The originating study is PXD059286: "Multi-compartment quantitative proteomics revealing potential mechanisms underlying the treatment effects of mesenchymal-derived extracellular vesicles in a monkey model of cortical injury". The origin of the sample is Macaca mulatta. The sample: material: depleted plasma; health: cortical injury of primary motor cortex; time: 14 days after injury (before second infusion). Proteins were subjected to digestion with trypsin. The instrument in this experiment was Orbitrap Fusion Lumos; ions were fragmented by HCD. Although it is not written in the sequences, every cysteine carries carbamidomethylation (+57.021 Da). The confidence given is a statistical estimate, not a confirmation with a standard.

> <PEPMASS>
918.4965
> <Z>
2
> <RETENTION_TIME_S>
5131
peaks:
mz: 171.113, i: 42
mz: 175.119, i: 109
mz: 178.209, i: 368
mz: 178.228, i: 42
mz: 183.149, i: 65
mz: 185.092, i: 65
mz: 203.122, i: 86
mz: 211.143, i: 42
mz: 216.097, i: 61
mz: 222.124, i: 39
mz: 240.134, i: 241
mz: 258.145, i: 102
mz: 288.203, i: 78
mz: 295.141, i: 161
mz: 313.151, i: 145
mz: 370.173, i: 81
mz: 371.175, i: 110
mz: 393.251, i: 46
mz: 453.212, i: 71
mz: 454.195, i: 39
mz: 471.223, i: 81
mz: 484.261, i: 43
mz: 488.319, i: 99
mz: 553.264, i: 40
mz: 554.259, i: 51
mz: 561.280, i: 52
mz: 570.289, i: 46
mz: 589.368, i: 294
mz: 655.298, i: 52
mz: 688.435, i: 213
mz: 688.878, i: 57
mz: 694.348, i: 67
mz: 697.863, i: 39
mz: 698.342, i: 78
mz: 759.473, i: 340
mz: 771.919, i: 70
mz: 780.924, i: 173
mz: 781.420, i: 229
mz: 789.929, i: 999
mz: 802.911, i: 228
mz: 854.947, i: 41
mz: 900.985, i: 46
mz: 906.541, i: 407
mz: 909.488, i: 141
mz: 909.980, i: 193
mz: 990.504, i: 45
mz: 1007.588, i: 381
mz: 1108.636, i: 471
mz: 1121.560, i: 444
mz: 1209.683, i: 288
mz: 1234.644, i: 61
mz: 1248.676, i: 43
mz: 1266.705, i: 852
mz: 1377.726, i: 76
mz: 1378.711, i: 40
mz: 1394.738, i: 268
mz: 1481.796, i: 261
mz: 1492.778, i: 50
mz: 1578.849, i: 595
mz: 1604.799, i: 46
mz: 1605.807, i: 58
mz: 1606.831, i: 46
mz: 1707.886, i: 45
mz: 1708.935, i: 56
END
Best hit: KEPSQGTTTFAVTSILR
ID confidence: very strong
Mods: none
Formula: C80H134N22O27
Precursor error: -0.2 ppm
Intensity explained: 72%
Cleavages seen: 14 of 16
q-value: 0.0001
Observed mass: 1834.978 Da
Residues the ladder does not order: S4-Q5, S14-I15
Identified fragments: 171.113: internal AV, 175.119: y1, 185.092: internal PS, 216.097: internal SQ, 240.134: b2-H2O, 258.145: b2, 288.203: y2, 295.141: internal PSQ-H2O, 313.151: internal PSQ, 370.173: internal PSQG, 471.223: internal PSQGT, 488.319: y4, 553.264: b5-NH3, 570.289: b5, 589.368: y5, 688.435: y6, 688.878: y13-H2O^2, 759.473: y7, 780.924: y15-H2O^2, 781.420: y15-NH3^2, 789.929: y15^2, 906.541: y8, 909.488: parent-H2O^2, 909.980: parent-NH3^2, 1007.588: y9, 1108.636: y10, 1209.683: y11, 1266.705: y12, 1377.726: y13-NH3, 1481.796: y14, 1578.849: y15, 1707.886: y16